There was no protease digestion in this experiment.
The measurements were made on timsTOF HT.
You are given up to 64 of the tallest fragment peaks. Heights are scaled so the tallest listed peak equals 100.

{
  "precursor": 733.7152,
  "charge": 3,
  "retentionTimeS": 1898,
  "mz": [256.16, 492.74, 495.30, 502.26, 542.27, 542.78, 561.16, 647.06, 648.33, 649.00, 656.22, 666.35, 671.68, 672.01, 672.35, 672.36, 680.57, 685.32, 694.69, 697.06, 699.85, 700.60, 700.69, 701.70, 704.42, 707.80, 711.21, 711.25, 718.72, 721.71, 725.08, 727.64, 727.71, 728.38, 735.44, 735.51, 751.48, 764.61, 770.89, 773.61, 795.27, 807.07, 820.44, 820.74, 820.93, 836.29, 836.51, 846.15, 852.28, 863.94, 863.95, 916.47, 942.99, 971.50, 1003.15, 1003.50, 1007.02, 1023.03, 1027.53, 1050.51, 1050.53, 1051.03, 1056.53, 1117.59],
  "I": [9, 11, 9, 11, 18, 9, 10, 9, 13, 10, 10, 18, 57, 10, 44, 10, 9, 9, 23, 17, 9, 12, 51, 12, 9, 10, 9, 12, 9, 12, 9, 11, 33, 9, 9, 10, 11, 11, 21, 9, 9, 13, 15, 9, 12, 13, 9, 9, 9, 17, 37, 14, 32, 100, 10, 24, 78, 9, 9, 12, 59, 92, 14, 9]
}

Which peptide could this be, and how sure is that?
VSAGGTSVSSHILSPMSKGLFH
Confidence: 99%
Other candidates: none

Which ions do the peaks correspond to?
mz,ion
916.47,y8
1003.50,y9
502.26,y9²⁺
770.89,y14²⁺
820.44,y15²⁺
863.95,y16²⁺
942.99,y18²⁺
971.50,y19²⁺
1007.02,y20²⁺
671.68,y20³⁺
1050.53,y21²⁺
700.69,y21³⁺
542.27,b12²⁺
863.94,b18²⁺
727.71,p-H2O³⁺
1051.03,y21²⁺ isotope